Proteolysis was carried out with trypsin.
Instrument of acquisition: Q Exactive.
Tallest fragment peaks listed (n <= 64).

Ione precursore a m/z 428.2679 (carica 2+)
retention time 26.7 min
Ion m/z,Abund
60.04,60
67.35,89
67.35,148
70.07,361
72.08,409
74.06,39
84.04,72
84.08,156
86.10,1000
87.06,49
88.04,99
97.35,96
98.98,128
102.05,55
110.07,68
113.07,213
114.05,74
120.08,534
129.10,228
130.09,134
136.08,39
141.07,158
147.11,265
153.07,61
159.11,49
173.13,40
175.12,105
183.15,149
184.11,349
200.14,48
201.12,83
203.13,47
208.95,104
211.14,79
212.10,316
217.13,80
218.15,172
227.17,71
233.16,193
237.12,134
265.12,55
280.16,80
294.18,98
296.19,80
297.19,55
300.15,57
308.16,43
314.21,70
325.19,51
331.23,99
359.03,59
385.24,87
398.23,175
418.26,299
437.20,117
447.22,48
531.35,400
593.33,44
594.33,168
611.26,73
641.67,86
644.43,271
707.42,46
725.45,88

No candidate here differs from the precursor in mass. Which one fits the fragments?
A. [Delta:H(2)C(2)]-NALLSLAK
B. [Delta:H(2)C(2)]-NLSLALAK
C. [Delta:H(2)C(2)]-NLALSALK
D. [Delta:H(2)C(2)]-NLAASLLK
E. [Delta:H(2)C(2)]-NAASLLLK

A, namely [Delta:H(2)C(2)]-NALLSLAK.

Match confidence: good
Peaks accounted for:
147.11: y1
218.15: y2
331.23: y3
418.26: y4
531.35: y5
644.43: y6
141.07: b1
212.10: b2
325.19: b3
129.10: y1-H2O
130.09: y1-NH3
200.14: y2-H2O
201.12: y2-NH3
314.21: y3-NH3
308.16: b3-NH3
113.07: a1
184.11: a2
297.19: a3
227.17: internal-LL
385.24: internal-ALLS
60.04: imm. S
84.08: imm. K-NH3
86.10: imm. L/I
87.06: imm. N